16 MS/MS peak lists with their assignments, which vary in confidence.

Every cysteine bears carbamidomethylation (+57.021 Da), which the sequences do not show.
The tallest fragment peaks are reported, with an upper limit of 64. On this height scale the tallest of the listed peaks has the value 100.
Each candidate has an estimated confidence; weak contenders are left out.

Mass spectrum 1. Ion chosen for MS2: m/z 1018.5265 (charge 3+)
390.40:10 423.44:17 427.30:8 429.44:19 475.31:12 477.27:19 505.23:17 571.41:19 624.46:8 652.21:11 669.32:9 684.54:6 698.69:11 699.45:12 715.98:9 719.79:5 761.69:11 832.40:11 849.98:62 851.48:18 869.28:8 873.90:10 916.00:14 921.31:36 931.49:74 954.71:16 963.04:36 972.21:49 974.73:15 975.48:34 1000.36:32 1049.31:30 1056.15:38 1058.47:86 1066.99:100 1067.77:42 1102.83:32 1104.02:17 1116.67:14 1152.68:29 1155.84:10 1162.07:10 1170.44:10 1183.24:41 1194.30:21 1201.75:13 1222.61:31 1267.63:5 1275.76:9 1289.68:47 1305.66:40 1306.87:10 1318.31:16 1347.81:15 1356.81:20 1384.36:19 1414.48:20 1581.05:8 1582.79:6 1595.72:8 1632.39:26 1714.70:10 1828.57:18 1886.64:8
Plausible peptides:
  (+26.02)-VTDYFVVAGLTDTSTLLDQEINRLDTK | long shot, 35%
  another sequence or form | likely, 65%
Fragment ions:
mz,ion
1066.99,y19^2
931.49,y16^2
1289.68,b23^2
921.31,b8
1102.83,y20^2
1414.48,y25^2
1356.81,y24^2
477.27,a4
505.23,b4
1347.81,y24-H2O^2
1116.67,y9
1201.75,y22^2
832.40,b7-H2O
652.21,b5
873.90,y15^2
624.46,a5

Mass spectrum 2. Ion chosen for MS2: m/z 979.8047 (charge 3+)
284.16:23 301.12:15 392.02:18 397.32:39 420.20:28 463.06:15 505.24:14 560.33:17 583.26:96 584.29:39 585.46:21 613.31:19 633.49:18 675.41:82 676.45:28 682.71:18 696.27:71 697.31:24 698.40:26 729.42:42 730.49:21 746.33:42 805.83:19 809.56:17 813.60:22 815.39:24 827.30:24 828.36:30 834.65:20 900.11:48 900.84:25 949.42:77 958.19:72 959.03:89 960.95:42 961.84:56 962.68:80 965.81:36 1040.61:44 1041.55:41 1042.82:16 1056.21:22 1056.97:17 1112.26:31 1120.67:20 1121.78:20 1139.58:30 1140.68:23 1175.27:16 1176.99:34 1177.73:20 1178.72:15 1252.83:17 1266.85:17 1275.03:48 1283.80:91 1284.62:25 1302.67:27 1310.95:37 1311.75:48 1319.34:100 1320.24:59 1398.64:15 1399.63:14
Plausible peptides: not identified

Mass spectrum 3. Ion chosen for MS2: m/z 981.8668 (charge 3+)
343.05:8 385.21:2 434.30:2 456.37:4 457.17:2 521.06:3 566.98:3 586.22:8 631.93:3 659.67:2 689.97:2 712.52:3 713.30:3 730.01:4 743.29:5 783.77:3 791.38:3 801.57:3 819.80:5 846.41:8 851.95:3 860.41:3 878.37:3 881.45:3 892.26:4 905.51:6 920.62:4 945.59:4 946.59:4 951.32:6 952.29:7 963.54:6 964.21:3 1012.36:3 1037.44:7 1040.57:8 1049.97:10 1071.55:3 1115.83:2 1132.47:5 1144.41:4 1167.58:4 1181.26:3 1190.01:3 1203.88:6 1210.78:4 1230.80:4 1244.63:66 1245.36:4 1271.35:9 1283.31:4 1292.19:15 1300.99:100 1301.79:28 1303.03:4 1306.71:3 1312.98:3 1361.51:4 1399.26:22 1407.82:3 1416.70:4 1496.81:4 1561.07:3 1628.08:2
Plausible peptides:
  AVDQSVLLM(+15.99)RPEAELSAATVYNLLPVK | long shot, 35%
  another sequence or form | likely, 65%
Fragment ions:
mz,ion
1300.99,b24^2
1244.63,b23^2
1399.26,b26^2
1292.19,b24-H2O^2
1049.97,b20^2
343.05,y3
846.41,y7
456.37,y4
945.59,y8
878.37,b16^2

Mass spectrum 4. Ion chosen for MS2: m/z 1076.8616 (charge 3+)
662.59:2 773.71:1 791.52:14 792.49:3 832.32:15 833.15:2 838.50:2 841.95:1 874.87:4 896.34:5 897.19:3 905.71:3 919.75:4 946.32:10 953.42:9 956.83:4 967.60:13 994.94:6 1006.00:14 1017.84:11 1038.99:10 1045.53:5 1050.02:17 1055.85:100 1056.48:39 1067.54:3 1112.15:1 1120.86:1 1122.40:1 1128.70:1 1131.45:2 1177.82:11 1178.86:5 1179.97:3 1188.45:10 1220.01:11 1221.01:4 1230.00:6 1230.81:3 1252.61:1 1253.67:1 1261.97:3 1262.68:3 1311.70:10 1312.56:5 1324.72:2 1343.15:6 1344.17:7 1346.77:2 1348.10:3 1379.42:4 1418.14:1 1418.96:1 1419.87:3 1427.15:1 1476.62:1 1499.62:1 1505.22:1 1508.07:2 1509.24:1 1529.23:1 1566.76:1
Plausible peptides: unassigned

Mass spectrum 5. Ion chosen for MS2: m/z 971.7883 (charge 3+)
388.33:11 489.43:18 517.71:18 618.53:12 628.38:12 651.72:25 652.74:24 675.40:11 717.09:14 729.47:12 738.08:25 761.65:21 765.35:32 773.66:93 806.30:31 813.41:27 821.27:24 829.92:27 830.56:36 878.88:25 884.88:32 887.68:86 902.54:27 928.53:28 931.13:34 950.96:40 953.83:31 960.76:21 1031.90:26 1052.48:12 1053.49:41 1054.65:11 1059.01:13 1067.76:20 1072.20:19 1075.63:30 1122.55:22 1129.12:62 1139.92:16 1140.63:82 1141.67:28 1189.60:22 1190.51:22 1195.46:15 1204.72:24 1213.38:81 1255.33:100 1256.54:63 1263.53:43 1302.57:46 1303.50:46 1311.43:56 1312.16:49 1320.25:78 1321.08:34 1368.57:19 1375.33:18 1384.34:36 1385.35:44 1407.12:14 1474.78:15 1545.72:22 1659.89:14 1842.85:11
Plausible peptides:
  RLLEDGEDFNLGDALDSSNSM(+15.99)Q(+0.98)TIQK | likely, 80%
  RLLEDGEDFNLGDALDSSN(+0.98)SM(+15.99)QTIQK | long shot, 15%
Same sequence; the site is what is uncertain.
Source protein: Keratin, type I cytoskeletal 18 (KRT18, P05783)
Residues: 382-407
Fragment ions, taking the likeliest candidate:
mz,ion
1255.33,y11
773.66,b14^2
887.68,b16^2
1140.63,y10
1213.38,b22^2
1320.25,b24^2
1302.57,b11
1303.50,b11 isotope
1263.53,b23^2
1053.49,y9
1384.34,b25^2
931.13,b17^2
765.35,y6
806.30,y15^2
1141.67,y10 isotope
928.53,b8
813.41,b7
829.92,b15^2
1031.90,b19^2
878.88,b16-NH3^2 or b16-H2O^2
651.72,b11^2
738.08,b13^2
1189.60,b10
1122.55,y10-H2O
1545.72,b14
1368.57,y12
489.43,y4
1375.33,b25-H2O^2
1474.78,b13
618.53,y5
628.38,y11^2
1842.85,b17-H2O
388.33,y3
1054.65,y9 isotope

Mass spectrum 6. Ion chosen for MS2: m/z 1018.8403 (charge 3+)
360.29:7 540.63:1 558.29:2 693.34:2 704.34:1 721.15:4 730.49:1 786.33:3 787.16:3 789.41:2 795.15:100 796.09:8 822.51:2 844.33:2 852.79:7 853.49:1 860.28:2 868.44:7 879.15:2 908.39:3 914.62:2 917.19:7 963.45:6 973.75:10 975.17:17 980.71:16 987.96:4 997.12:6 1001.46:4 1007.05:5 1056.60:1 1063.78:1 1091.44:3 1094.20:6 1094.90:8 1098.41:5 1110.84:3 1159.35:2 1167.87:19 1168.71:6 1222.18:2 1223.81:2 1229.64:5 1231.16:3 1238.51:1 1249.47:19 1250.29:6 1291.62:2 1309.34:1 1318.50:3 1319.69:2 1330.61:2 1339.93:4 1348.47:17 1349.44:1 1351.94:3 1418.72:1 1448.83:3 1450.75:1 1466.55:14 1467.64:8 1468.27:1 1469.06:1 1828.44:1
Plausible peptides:
  DW(+31.99)SHYFKIIEDLRAQIFANTVDNAR | very likely, 85%
  another sequence or form | long shot, 15%
Source protein: Keratin, type I cytoskeletal 18 (KRT18, P05783)
Residues: 125-149
Residues the ladder does not order: W2-H4, K7-I8, E10-D11, L12-F17, A18-D22, N23-R25
Fragment ions:
mz,ion
795.15,y14^2
1167.87,y20^2
1249.47,y21^2
1348.47,b22^2
980.71,y24^3
1466.55,b11
973.75,y17^2
1467.64,b11 isotope
917.19,y16^2
360.29,y3
1094.20,y19^2
721.15,b5
1091.44,b8-H2O
558.29,b4
860.28,y8

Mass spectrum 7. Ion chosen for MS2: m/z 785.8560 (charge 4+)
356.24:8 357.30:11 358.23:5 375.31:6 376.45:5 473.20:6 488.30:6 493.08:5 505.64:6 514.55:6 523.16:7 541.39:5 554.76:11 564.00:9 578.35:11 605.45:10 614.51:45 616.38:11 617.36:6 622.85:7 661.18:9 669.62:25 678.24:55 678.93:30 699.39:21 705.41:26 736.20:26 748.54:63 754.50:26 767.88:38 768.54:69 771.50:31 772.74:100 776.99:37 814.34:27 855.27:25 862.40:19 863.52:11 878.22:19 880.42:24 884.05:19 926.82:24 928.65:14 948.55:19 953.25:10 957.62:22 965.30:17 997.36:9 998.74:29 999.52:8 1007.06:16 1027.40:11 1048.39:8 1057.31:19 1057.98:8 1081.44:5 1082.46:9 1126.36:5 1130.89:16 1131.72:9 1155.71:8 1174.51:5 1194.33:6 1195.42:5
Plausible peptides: unknown

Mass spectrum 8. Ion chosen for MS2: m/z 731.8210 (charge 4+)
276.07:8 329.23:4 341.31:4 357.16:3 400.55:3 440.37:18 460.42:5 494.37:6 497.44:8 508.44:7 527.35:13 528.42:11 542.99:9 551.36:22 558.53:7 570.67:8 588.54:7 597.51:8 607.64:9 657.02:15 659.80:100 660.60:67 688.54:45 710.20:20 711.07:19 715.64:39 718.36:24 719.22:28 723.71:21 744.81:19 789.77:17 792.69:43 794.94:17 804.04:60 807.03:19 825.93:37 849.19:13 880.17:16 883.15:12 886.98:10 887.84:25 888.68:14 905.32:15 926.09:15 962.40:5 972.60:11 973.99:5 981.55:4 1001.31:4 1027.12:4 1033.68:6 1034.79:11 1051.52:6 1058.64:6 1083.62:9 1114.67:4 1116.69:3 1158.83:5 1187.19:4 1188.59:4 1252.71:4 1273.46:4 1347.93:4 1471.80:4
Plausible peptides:
  YDDLPHYGGM(+15.99)DGVGIPSTM(+15.99)YGDPHAAR | long shot, 25%
  YDDLPH(+15.99)YGGMDGVGIPSTM(+15.99)YGDPHAAR | long shot, 10%
  YDDLP(+15.99)HYGGMDGVGIPSTM(+15.99)YGDPHAAR | long shot, 5%
  another sequence or form | toss-up, 60%
Same sequence; the site is what is uncertain.
Fragment ions, taking the likeliest candidate:
mz,ion
659.80,y12^2
804.04,b15^2
719.22,b13^2
551.36,y5
807.03,y23^3
744.81,y14^2
880.17,y17^2
883.15,y25^3
886.98,b17-H2O^2
1083.62,y21-H2O^2
276.07,y5^2

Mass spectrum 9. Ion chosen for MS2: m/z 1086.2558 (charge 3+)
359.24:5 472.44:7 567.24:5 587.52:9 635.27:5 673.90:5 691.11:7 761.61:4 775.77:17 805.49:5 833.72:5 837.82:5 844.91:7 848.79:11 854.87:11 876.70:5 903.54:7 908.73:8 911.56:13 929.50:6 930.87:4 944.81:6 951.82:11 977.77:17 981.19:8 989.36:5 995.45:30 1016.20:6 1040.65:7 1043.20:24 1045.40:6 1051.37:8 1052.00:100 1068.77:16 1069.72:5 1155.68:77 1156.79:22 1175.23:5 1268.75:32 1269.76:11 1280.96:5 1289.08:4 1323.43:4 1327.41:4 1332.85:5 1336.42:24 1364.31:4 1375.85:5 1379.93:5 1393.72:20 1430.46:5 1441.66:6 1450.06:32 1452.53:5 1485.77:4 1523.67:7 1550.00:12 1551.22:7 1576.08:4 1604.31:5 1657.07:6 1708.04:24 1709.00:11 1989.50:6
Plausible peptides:
  RPLSASLGQLNE(+14.02)VGLPSAAILPDEGAVDLPSR | long shot, 30%
  R(+14.02)PLSASLGQLNEVGLPSAAILPDEGAVDLPSR | long shot, 5%
  another sequence or form | likely, 65%
Same sequence; the site is what is uncertain.
Fragment ions, taking the likeliest candidate:
mz,ion
1052.00,b21^2
1155.68,y11
1450.06,b29^2
1268.75,y12
995.45,b20^2
1708.04,y17
1156.79,y11 isotope
775.77,b15^2
1550.00,b15
1269.76,y12 isotope
854.87,y17^2
1709.00,y17 isotope
587.52,y5
472.44,y4
1040.65,y10-H2O
1280.96,b12
1379.93,b13
359.24,y3
989.36,y20^2
1323.43,y26^2

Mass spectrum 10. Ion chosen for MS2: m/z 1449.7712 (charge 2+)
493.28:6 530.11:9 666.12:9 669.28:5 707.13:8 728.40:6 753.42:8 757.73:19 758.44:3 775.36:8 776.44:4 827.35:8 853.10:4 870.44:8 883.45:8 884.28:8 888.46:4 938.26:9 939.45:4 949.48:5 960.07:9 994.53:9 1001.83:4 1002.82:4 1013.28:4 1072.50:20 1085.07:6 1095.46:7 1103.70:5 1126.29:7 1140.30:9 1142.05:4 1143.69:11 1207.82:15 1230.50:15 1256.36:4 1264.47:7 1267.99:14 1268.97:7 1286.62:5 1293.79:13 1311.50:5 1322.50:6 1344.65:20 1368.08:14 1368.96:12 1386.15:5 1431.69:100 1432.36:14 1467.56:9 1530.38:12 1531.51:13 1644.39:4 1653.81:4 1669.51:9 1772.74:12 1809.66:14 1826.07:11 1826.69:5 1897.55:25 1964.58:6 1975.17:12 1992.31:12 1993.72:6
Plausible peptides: unidentified

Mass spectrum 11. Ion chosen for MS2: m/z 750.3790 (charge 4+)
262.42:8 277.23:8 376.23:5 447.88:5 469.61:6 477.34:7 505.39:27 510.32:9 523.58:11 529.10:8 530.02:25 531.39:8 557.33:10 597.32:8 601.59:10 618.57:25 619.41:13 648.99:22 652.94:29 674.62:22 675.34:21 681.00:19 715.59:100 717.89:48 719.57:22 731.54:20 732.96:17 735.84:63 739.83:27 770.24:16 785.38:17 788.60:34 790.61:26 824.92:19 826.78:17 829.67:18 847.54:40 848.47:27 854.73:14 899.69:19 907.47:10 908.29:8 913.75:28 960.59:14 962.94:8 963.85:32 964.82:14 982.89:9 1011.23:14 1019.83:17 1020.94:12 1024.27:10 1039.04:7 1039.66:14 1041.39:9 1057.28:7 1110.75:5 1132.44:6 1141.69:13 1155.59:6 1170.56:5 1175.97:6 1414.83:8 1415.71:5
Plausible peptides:
  (+26.02)-DYSHYYTTIQDLRDKILGATIENSR | likely, 70%
  another sequence or form | long shot, 30%
Fragment ions:
mz,ion
715.59,y19^3
847.54,y8
963.85,b15^2
505.39,y4
848.47,y8 isotope
790.61,y7
618.57,y5
719.57,y6
899.69,b14^2
829.67,y8-H2O
770.24,y20^3
960.59,y9
1011.23,b16-H2O^2
1039.66,b8-H2O
619.41,y5 isotope
262.42,y2
277.23,a2
1170.56,b9
376.23,y3

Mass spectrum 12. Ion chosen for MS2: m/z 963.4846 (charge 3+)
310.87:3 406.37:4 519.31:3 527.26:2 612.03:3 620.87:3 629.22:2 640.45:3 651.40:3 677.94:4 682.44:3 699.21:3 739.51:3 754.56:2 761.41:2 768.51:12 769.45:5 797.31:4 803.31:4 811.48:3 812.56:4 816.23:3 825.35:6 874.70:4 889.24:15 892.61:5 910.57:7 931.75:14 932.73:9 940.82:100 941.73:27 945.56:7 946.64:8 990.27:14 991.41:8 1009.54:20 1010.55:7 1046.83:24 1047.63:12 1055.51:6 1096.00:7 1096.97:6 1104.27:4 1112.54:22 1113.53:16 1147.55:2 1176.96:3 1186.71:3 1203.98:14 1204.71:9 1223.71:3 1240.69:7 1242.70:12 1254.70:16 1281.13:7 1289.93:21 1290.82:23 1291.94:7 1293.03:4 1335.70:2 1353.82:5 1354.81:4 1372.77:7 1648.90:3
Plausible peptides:
  YM(+15.99)ATSQVLVPSKDVLQGTE(+14.02)EYLVCK | toss-up, 55%
  YM(+15.99)ATSQVLVPSKDVLQGTEE(+14.02)YLVCK | long shot, 35%
Same sequence; the site is what is uncertain.
Fragment ions, taking the likeliest candidate:
mz,ion
940.82,y16^2
1046.83,y18^2
1112.54,y9
1289.93,y23^2
1009.54,b9
1113.53,y9 isotope
889.24,b16^2
990.27,y17^2
1203.98,y21^2
931.75,y16-H2O^2
768.51,b14^2
1240.69,y10
910.57,b8
1010.55,b9 isotope
1055.51,y8
1353.82,y11
797.31,b7
1104.27,b20^2
1354.81,y11 isotope
682.44,y5
620.87,y10^2
1648.90,b15
811.48,y6
519.31,y4
1335.70,y11-H2O

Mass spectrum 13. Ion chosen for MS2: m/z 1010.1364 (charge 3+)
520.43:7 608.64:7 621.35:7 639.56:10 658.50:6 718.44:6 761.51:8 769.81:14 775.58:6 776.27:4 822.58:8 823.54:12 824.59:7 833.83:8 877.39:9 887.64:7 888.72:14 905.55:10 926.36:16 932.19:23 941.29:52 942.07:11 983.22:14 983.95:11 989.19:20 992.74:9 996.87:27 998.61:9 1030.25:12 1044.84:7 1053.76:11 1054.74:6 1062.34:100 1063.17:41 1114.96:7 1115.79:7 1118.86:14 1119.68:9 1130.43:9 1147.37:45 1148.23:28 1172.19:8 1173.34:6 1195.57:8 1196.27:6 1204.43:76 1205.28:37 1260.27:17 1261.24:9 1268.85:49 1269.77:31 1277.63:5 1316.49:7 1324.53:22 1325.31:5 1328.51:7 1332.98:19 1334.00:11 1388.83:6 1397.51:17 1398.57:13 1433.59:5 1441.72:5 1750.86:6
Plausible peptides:
  YAEQEN(+0.98)GINQGSAQM(+15.99)LSENGELKFPEK | long shot, 30%
  YAEQENGINQ(+0.98)GSAQM(+15.99)LSENGELKFPEK | long shot, 30%
  YAEQENGIN(+0.98)QGSAQM(+15.99)LSENGELKFPEK | long shot, 30%
Same sequence; the site is what is uncertain.
Source protein: Ataxin-1 (ATXN1, P54253)
Residues: 723-749
Fragment ions, taking the likeliest candidate:
mz,ion
1062.34,y19^2
1204.43,y22^2
941.29,y17^2
1268.85,y23^2
1147.37,y21^2
932.19,y17-H2O^2 or y25^3
1332.98,y24^2
1260.27,y23-H2O^2
1397.51,y25^2
1118.86,y20^2
769.81,y13^2
639.56,y11^2
1130.43,b10-H2O
1195.57,y22-H2O^2
761.51,y6
1328.51,b24^2
608.64,y16^3
621.35,b5
520.43,y4
1388.83,y25-H2O^2
1277.63,y11
1441.72,b26^2
776.27,b7-NH3

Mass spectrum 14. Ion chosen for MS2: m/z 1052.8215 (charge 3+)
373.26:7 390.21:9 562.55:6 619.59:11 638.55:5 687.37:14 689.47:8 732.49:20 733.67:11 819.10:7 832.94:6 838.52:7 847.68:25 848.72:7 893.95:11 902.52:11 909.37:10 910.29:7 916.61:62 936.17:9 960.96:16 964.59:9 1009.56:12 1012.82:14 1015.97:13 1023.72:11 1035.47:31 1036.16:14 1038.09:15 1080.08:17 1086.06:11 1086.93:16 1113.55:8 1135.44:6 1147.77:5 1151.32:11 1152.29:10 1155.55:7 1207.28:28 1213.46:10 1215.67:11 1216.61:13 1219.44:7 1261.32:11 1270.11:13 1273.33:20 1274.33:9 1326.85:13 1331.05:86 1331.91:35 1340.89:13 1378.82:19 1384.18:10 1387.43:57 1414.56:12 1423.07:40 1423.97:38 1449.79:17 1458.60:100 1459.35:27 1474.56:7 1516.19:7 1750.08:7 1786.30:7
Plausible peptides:
  LQAALDDEEAGGRPAM(+15.99)E(+14.02)PGNGSLDLGGDSAGR | long shot, 30%
  LQAALDDEEAGGRPAME(+14.02)P(+15.99)GNGSLDLGGDSAGR | long shot, 30%
  LQAALDDEEAGGR(+14.02)PAM(+15.99)EPGNGSLDLGGDSAGR | long shot, 15%
  LQAALDDEE(+14.02)AGGRPAM(+15.99)EPGNGSLDLGGDSAGR | long shot, 5%
  another sequence or form | long shot, 20%
Same sequence; the site is what is uncertain.
Fragment ions, taking the likeliest candidate:
mz,ion
1458.60,y30^2
1331.05,y27^2
1387.43,y28^2
1423.07,y29^2
847.68,y9
1273.33,y26^2
732.49,y8
1086.93,y23^2
1326.85,b13 or b27^2
1151.32,y24^2
619.59,y7
733.67,y8 isotope
1215.67,y25^2
1384.18,b28^2
1213.46,b24^2
390.21,y4
1113.55,b11
848.72,y9 isotope
838.52,b8-H2O
562.55,y6
638.55,y14^2

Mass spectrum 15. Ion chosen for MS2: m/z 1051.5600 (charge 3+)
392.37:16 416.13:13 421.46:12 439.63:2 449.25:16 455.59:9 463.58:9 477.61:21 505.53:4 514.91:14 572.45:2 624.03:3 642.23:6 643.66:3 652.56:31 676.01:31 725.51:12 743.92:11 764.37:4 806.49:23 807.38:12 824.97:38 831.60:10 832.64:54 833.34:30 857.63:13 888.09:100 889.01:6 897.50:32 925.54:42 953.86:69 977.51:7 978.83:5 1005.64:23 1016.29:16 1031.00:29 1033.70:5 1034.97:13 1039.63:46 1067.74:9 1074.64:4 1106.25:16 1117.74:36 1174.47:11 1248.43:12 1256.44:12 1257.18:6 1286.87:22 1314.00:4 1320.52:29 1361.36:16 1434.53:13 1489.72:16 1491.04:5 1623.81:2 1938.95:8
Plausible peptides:
  (+26.02)-FLEVQYLTGGLIEPDTPGRVPLDEALQR | toss-up, 40%
  another sequence or form | toss-up, 60%
Fragment ions:
mz,ion
888.09,y16-H2O^2
953.86,y17^2
832.64,y15^2
1117.74,y21^2
676.01,y12^2
806.49,b6
1489.72,b13 or b27^2
416.13,y3 or b3
807.38,b6 isotope
1174.47,y22^2
1938.95,b18-H2O
978.83,b18^2

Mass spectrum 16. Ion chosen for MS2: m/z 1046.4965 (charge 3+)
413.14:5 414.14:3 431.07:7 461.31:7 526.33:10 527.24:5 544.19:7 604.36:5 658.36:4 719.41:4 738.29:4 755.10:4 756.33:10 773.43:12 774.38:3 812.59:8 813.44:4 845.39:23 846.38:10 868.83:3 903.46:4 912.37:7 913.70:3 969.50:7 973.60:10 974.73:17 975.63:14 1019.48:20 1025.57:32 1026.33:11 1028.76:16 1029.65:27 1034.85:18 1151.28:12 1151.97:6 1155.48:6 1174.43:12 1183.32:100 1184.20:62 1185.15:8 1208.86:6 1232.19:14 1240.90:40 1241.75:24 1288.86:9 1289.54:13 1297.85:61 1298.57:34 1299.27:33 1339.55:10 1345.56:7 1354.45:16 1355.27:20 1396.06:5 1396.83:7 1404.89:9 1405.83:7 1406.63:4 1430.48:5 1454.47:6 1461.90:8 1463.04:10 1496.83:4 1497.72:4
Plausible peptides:
  NTNTINN(+0.98)GTQQQAQSM(+15.99)TTTIKPGDDWKK | very likely, 85%
  another sequence or form | long shot, 15%
Source protein: Probable ATP-dependent RNA helicase DDX6 (DDX6, P26196)
Residues: 47-74
Residues the ladder does not order: N1-T2, G8-Q12, A13-T17, T18-I20, P22-D25, W26-K28
Fragment ions:
mz,ion
1183.32,y21^2
1297.85,y23^2
1240.90,y22^2
1298.57,b12-NH3
845.39,y7
1354.45,y24^2
773.43,b7
846.38,y7 isotope
973.60,y8
756.33,b7-NH3
1339.55,b25^2
526.33,b5-H2O
1288.86,y11
1404.89,y25^2
1461.90,y26^2
461.31,y3
431.07,b4
912.37,y16^2
658.36,b6
774.38,b7 isotope

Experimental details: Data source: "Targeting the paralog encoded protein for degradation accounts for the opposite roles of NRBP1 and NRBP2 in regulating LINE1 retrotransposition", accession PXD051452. The sample was obtained from Homo sapiens. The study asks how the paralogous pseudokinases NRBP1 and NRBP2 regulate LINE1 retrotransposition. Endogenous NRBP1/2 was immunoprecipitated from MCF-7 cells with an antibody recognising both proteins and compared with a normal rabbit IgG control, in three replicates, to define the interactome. Digestion protease: trypsin. Expect fragment mass errors of up to 0.5 m/z.